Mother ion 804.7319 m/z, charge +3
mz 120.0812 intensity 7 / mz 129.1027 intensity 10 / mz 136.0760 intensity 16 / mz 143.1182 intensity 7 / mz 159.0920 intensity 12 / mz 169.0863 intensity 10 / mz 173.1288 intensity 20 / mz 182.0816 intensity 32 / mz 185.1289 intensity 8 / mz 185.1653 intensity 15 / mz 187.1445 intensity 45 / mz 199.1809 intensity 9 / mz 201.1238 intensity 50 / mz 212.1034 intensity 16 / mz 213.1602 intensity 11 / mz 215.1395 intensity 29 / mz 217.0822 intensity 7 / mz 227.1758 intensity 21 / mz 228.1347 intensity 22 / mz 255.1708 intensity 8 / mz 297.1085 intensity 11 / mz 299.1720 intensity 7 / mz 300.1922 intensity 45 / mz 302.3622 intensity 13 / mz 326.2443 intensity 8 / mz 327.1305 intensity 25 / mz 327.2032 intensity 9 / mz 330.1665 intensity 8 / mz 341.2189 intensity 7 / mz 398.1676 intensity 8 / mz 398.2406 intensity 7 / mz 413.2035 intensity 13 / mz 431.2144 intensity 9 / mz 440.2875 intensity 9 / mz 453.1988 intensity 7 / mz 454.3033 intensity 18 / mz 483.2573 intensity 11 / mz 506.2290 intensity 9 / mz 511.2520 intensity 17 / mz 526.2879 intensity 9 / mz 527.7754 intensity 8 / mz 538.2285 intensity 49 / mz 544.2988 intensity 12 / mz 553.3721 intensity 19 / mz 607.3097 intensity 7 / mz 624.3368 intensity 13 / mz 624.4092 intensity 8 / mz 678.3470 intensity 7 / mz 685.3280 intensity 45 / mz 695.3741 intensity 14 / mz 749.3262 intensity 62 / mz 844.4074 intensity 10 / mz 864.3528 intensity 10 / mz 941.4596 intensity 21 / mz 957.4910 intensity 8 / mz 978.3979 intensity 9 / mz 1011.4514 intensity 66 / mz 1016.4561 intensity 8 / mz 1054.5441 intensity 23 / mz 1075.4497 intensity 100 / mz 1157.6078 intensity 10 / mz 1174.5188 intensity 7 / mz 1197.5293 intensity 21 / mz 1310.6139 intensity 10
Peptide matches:
- TLSELPENGIIAVPNDPSNEM[Oxidation]R | weak, 45%
- TLSELPENGLIAVPNDPSNEM[Oxidation]R | weak, 45%
I/L variants: identical fragment masses.
Fragment ions, taking the likeliest candidate: 1075.4497: y9 | 1011.4514: y9-CH4SO | 749.3262: y6 | 538.2285: y9++ | 187.1445: a2 | 685.3280: y6-CH4SO | 215.1395: b2 | 327.1305: internal-PND | 1054.5441: b10 | 941.4596: b9 | 511.2520: internal-PENGI | 413.2035: b4-H2O | 624.3368: internal-PENGII | 544.2988: b5 | 864.3528: y7 | 431.2144: b4 | 506.2290: y9-CH4SO++ | 526.2879: b5-H2O | 978.3979: y8 | 398.1676: internal-PENG | 330.1665: internal-LSE | 398.2406: internal-NGII | 1174.5188: y10

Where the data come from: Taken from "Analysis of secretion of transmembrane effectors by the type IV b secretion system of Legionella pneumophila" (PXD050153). The origin of the sample is Legionella pneumophila. Cleavage enzyme: trypsin. The instrument in this experiment was Q Exactive; ions were fragmented by HCD.